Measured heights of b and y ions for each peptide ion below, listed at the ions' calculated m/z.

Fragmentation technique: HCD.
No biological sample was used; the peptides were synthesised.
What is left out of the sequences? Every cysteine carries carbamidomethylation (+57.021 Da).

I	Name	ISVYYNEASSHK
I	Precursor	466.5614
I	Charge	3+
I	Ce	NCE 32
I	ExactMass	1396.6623
m/z|abundance|Ion
147.113|148|y1+
201.123|600|b2+
229.622|38|y4++
265.140|55|y5++
284.172|475|y2+
300.192|110|b3+
329.661|10|y6++
371.204|322|y3+
386.683|104|y7++
458.236|744|y4+
463.255|91|b4+
468.215|308|y8++
529.273|852|y5+
549.746|657|y9++
599.280|90|y10++
642.796|105|y11++
658.315|446|y6+
740.361|21|b6+
772.358|1000|y7+
869.404|12|b7+
935.422|886|y8+
1098.485|578|y9+
//

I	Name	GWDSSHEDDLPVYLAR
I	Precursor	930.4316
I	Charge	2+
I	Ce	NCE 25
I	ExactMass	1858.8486
m/z|abundance|Ion
175.119|136|y1+
246.156|99|y2+
359.135|100|b3+
359.240|120|y3+
664.336|674|y11++
670.258|548|b6+
707.852|389|y12++
718.425|1000|y6+
751.368|837|y13++
799.301|202|b7+
808.881|490|y14++
831.509|812|y7+
914.328|171|b8+
946.536|365|y8+
1029.354|653|b9+
1061.563|426|y9+
1142.438|629|b10+
1190.605|462|y10+
1327.664|143|y11+
//

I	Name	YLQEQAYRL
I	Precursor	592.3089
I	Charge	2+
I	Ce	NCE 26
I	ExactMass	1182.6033
m/z|abundance|Ion
132.102|10|y1+
277.155|420|b2+
288.203|192|y2+
325.685|19|y5++
390.206|2|y6++
405.213|209|b3+
451.266|233|y3+
454.235|381|y7++
510.777|137|y8++
522.303|322|y4+
526.762|128|b8++
534.256|86|b4+
650.362|354|y5+
662.314|35|b5+
733.352|38|b6+
779.405|653|y6+
896.415|18|b7+
907.463|1000|y7+
1020.547|90|y8+
1052.516|5|b8+
//

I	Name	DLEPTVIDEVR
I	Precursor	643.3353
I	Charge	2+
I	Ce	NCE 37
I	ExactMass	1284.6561
m/z|abundance|Ion
175.119|202|y1+
229.118|454|b2+
274.187|305|y2+
358.161|83|b3+
403.230|346|y3+
464.759|91|y8++
518.257|269|y4+
631.341|550|y5+
655.330|26|b6+
730.409|376|y6+
831.457|410|y7+
928.510|1000|y8+
1057.552|69|y9+
//

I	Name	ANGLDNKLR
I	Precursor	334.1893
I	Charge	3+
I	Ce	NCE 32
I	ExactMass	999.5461
m/z|abundance|Ion
175.119|1000|y1+
186.087|98|b2+
265.674|140|y4++
288.203|552|y2+
323.188|129|y5++
379.730|83|y6++
408.240|130|y7++
416.298|307|y3+
530.341|643|y4+
645.368|986|y5+
758.452|83|y6+
815.473|99|y7+
//

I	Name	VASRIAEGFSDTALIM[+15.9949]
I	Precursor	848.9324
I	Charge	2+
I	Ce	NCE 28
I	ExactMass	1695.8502
m/z|abundance|Ion
166.053|761|y1+
171.113|65|b2+
258.145|295|b3+
279.137|1000|y2+
392.221|83|y3+
567.283|75|b11++
617.807|281|b12++
653.325|182|b13++
709.867|52|b14++
727.410|149|b7+
799.398|51|y15++
931.500|158|b9+
1018.532|59|b10+
1133.559|240|b11+
1234.606|113|b12+
1305.643|480|b13+
1418.727|524|b14+
//

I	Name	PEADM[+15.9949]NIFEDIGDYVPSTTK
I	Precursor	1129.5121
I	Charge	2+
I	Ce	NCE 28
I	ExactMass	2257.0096
m/z|abundance|Ion
147.113|32|y1+
227.103|56|b2+
298.140|31|b3+
349.208|36|y3+
413.167|77|b4+
436.240|44|y4+
533.293|1000|y5+
560.202|55|b5+
632.361|102|y6+
674.245|75|b6+
787.329|262|b7+
795.425|109|y7+
934.398|57|b8+
967.473|196|y9+
1063.440|41|b9+
1080.557|113|y10+
1178.467|96|b10+
1195.584|142|y11+
1291.551|74|b11+
1324.627|101|y12+
1463.599|50|b13+
1471.695|312|y13+
1584.779|42|y14+
1698.822|53|y15+
1725.731|146|b15+
//

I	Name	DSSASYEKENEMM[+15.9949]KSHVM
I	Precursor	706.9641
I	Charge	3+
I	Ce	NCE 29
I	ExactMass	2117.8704
m/z|abundance|Ion
150.058|145|y1+
203.066|376|b2+
249.127|210|y2+
290.098|118|b3+
361.135|102|b4+
374.678|30|y6++
386.186|87|y3+
440.198|73|y7++
448.167|83|b5+
473.218|90|y4+
504.719|31|y8++
561.741|47|y9++
601.313|122|y5+
620.752|55|b11++
626.262|19|y10++
690.309|163|y11++
748.348|154|y6+
754.831|208|y12++
836.362|425|y13++
867.353|46|b15++
879.389|114|y7+
879.878|1000|y14++
915.397|484|y15++
935.883|330|b16++
958.913|465|y16++
985.417|41|b17++
997.411|42|b9+
1122.474|35|y9+
1240.496|40|b11+
1251.517|26|y10+
//

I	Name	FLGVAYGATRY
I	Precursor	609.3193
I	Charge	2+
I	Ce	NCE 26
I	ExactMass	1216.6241
m/z|abundance|Ion
182.081|6|y1+
261.160|322|b2+
318.181|303|b3+
338.182|19|y2+
365.680|8|y6++
401.198|11|y7++
417.250|129|b4+
439.230|27|y3+
479.243|22|y9++
488.287|76|b5+
518.782|23|b10++
535.785|26|y10++
567.289|351|y5+
651.350|34|b6+
730.352|503|y6+
779.409|8|b8+
801.389|958|y7+
900.457|113|y8+
957.479|1000|y9+
1036.557|12|b10+
1070.563|51|y10+
//

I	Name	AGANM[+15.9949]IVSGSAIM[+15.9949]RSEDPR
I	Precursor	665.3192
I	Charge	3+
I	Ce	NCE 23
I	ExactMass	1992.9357
m/z|abundance|Ion
129.066|6|b2+
175.119|9|y1+
200.103|6|b3+
272.172|1000|y2+
314.146|31|b4+
461.181|47|b5+
510.251|22|y8++
574.265|66|b6+
617.796|42|y11++
661.312|151|y12++
673.334|47|b7+
710.846|199|y13++
760.366|20|b8+
767.388|122|y14++
804.379|20|b16++
840.906|49|y15++
861.893|726|b17++
897.927|11|y16++
933.446|8|y17++
//

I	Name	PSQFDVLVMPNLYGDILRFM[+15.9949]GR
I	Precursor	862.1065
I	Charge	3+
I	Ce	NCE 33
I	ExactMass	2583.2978
m/z|abundance|Ion
175.119|155|y1+
185.092|276|b2+
313.151|1000|b3+
454.760|173|y7++
460.219|293|b4+
575.246|799|b5+
674.314|241|b6+
784.406|744|y13++
787.398|213|b7+
849.926|775|y14++
886.467|113|b8+
899.461|761|y15++
908.513|145|y7+
956.003|800|y16++
1005.537|393|y17++
1063.050|405|y18++
1244.130|80|y21++
1567.805|75|y13+
//